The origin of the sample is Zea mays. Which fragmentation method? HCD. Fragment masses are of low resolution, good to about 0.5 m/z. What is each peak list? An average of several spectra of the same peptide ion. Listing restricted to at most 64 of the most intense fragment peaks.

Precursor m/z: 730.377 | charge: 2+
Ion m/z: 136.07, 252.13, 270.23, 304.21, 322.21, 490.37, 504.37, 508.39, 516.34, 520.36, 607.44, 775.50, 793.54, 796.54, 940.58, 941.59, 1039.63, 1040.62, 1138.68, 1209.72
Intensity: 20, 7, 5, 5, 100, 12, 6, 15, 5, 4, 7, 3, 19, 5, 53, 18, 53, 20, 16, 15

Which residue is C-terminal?
Lysine, K.

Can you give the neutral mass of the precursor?
1458.739 Da, where the mass equals 2 times (m/z − 1.00728).

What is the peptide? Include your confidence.
  SYAVVFDAVYTPK, 99%

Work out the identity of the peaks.
- 322.21: b3
- 940.58: y8
- 1039.63: y9
- 1040.62: y9 M+1
- 136.07: Y immonium
- 793.54: y7
- 941.59: y8 M+1
- 1138.68: y10
- 1209.72: y11
- 508.39: y4
- 490.37: y4-H2O
- 607.44: y5
- 304.21: b3-H2O
- 520.36: b5
- 775.50: y7-H2O

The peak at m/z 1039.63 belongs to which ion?
What appears at m/z 1039.63 is y9, namely the last 9 residues (VFDAVYTPK), charge 1+.

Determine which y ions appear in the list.
y4, y5, y7, y8, y9, y10 and y11.

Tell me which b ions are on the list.
b3 and b5.